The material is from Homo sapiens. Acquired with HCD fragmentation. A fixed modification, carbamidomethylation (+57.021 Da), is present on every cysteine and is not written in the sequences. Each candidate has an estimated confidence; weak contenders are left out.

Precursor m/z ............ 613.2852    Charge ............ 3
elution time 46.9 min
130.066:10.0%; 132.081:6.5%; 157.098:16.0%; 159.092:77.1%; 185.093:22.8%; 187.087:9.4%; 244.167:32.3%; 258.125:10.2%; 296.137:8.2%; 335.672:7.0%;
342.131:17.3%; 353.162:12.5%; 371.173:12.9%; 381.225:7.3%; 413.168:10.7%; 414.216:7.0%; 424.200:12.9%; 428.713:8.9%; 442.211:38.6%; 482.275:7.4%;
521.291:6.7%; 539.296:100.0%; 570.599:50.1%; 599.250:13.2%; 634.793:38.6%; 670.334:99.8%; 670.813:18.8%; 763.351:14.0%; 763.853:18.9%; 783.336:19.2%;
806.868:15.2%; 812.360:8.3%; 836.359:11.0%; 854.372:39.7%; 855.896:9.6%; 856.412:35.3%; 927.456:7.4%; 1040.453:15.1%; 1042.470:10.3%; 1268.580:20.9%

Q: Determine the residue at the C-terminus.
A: That is lysine (K).

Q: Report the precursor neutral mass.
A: The calculation (m/z − 1.00728) × 3 returns 1836.834 Da.

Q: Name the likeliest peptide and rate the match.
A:
  GAPSWAPEDAWMGTHPK [0.99]

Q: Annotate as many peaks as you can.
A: 244.167: y2 +PK | 381.225: y3 +H | 482.275: y4 +T | 539.296: y5 +G | 670.334: y6 +M | 335.672: y6++ | 856.412: y7 +W | 428.713: y7++ | 927.456: y8 +A | 1268.580: y11 +PED | 634.793: y11++ | 763.351: y13++ +WA | 806.868: y14++ +S | 570.599: y15+++ +P | 157.098: internal PS-CO | 185.093: internal PS | 258.125: internal WA | 296.137: internal GTH | 342.131: internal PED | 353.162: internal PSW-H2O | 371.173: internal PSW | 413.168: internal APED | 442.211: internal APSW | 599.250: internal PEDAW | 159.092: imm. W | 763.853: y13++ isotope